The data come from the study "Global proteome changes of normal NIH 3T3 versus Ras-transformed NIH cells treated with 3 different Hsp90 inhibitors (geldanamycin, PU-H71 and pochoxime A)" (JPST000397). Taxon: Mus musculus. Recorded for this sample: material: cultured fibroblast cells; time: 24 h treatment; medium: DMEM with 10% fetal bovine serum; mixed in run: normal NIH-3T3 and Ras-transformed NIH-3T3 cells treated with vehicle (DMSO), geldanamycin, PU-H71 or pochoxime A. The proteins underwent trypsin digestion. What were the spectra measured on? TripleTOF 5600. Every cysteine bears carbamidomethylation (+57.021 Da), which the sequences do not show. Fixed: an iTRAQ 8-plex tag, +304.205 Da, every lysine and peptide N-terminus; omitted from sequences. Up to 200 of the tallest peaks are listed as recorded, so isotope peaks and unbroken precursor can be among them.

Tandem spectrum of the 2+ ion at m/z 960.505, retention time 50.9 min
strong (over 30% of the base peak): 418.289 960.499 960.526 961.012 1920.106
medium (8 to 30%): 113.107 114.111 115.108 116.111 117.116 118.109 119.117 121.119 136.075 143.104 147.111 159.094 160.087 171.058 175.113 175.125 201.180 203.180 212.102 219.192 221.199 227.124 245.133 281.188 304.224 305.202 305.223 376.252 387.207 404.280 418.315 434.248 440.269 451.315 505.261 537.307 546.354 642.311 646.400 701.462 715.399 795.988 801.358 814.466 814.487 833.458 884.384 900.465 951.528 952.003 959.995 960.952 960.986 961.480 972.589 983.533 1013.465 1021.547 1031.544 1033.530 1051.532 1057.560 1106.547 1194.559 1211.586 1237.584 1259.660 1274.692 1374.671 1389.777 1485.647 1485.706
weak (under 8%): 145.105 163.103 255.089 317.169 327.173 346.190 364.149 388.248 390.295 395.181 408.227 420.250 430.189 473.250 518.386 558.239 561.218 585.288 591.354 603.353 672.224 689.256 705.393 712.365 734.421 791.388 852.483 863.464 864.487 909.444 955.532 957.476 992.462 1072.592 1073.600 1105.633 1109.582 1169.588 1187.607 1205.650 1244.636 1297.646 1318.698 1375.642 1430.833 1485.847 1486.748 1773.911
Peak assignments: y6+ at 715.40 | y7+ at 814.49 | y9+ at 1057.56 | y12+ at 1374.67 | b1+ at 418.29 | b2+ at 546.35 | b4+ at 734.42 | b5+ at 863.46 | b7+ at 1106.55 | b9+ at 1318.70 | y5-NH3+ at 585.29 | y10-NH3+ at 1169.59 | y13-NH3+ at 1485.71 | b8-H2O+ at 1187.61 | a1+ at 390.30 | parent-NH3++ at 952.00 | reporter at 113.11 | reporter at 114.11 | reporter at 115.11 | reporter at 116.11 | reporter at 117.12 | reporter at 118.11 | reporter at 119.12 | reporter at 121.12
First choice: LQGMEQDVLQAIDR
Confidence: good, 90%
Mods: only the fixed ones | Elemental formula: C74[13C]7H138N23[15N]O27S | Theoretical neutral mass: 1919.0089 Da | Source protein: NCK-interacting protein with SH3 domain (Nckipsd, Q9ESJ4) | Position in protein: 56-69 | Species: Mus musculus | Measured neutral mass: 1918.995 Da